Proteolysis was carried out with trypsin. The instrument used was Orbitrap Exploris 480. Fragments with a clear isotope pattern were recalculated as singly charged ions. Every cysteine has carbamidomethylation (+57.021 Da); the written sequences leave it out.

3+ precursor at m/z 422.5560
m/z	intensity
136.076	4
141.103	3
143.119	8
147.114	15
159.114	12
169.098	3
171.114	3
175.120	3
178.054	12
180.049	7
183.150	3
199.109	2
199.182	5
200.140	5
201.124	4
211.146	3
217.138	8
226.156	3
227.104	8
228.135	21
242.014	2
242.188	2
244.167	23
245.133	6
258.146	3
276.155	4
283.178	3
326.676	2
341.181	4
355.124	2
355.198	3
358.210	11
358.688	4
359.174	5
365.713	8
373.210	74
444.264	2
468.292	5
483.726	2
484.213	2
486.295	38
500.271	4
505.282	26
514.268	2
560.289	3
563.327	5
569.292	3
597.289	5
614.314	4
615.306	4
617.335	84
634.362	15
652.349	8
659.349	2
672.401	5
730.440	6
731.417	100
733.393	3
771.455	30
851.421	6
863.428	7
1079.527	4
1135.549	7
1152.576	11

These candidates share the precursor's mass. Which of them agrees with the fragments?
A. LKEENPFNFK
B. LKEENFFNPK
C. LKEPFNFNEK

Final answer: B, LKEENFFNPK. Totals of matched b and y ions: 7 for A, 10 for B and 4 for C.

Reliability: very strong
What each peak is:
147.114	y1
226.156	y2-H2O
242.188	b2
244.167	y2
326.676	y5^2
341.181	y3-NH3
358.210	y3
500.271	b4
505.282	y4
597.289	b5-NH3
614.314	b5
652.349	y5
1135.549	y9-NH3
1152.576	y9